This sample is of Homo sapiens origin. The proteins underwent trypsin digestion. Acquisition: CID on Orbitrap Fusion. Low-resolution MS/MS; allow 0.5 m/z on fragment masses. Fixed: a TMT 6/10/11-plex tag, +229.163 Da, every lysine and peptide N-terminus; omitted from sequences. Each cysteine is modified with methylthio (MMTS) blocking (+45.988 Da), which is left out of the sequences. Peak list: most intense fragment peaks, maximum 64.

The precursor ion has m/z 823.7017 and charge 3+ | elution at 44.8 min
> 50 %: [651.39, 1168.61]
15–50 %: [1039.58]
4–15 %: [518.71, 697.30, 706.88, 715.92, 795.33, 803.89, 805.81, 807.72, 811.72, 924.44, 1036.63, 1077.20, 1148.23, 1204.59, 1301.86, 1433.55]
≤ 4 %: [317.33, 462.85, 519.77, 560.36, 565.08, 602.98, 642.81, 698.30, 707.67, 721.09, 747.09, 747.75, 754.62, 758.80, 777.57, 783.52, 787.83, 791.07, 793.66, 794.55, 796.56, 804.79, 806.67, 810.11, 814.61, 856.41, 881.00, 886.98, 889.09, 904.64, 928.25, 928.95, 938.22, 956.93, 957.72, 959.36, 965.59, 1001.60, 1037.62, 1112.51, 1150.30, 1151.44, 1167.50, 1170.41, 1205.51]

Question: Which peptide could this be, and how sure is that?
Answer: DCATEEDEPPAPELHQDAAR (confident, 99%)

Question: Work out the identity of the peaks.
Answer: 518.71: y9 2+ | 560.36: y5 | 602.98: y11 2+ | 651.39: y12 2+ | 697.30: y6 | 698.30: y6 isotope | 706.88: y13-H2O 2+ | 715.92: y13 2+ | 795.33: b5 | 924.44: b6 | 1036.63: y9 | 1037.62: y9 isotope | 1039.58: b7 | 1077.20: b17 2+ | 1148.23: b19 2+ | 1168.61: b8 | 1204.59: y11 | 1205.51: y11 isotope | 1301.86: y12 | 1433.55: b11